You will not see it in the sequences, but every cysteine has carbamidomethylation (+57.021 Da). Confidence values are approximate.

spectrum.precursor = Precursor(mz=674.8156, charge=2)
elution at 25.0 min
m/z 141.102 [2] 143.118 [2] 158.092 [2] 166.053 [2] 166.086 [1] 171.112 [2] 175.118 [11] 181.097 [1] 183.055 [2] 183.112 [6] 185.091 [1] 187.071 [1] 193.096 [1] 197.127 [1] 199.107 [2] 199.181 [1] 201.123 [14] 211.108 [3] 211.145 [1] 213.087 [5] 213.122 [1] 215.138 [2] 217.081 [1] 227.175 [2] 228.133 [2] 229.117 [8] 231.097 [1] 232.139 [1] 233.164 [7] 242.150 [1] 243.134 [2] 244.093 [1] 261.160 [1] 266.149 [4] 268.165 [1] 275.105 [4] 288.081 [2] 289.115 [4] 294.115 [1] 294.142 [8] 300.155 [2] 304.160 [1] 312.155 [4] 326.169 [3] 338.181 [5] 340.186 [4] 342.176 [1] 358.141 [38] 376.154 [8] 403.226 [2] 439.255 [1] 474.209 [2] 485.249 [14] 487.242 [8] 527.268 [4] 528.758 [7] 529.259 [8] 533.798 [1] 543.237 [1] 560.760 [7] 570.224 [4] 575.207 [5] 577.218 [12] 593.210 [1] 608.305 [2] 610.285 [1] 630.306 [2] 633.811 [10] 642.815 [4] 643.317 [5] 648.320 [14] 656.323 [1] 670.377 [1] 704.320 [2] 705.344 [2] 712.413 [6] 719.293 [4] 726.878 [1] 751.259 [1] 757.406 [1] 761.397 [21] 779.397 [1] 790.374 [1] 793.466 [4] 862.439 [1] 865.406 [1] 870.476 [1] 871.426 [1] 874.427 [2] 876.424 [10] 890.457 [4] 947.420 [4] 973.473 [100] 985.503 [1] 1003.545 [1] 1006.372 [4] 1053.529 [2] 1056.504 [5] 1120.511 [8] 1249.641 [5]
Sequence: EVM[+15.9949]PDLYFYR, probability 99%
Molecular formula: C63H89N13O18S; Error: -0.2 ppm; Share of listed intensity explained: 64%; Backbone bonds with an ion: 9 of 9
Peak annotations: y1 +R at 175.118, y2 +Y at 338.181, y3 +F at 485.249, y4 +Y at 648.320, y5 +L at 761.397, y6 +D at 876.424, y7 +P at 973.473, y7 2+ at 487.242, y8 +M[+15.9949] at 1120.511, y8 2+ at 560.760, y9 2+ +V at 610.285, b2 +EV at 229.117, b3 +M[+15.9949] at 376.154, y1-NH3 at 158.092, y4-H2O at 630.306, y8-CH4SO 2+ at 528.758, b2-H2O at 211.108, b3-CH4SO at 312.155, b3-H2O at 358.141, b5-H2O at 570.224, a2 at 201.123, prec-CH4SO 2+ at 642.815, PD-CO internal at 185.091, PD internal at 213.087, PDL internal at 326.169, y8-CH4SO 2+ 13C at 529.259, prec-CH4SO 2+ 13C at 643.317

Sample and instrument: This sample is of Homo sapiens origin. Recorded for this sample: run type: fraction series; strain: Jurkat; material: cell lysate; extract: ubiquitinated peptides (COFRADIC enrichment); method: Q Exactive. Fragmentation mode: HCD.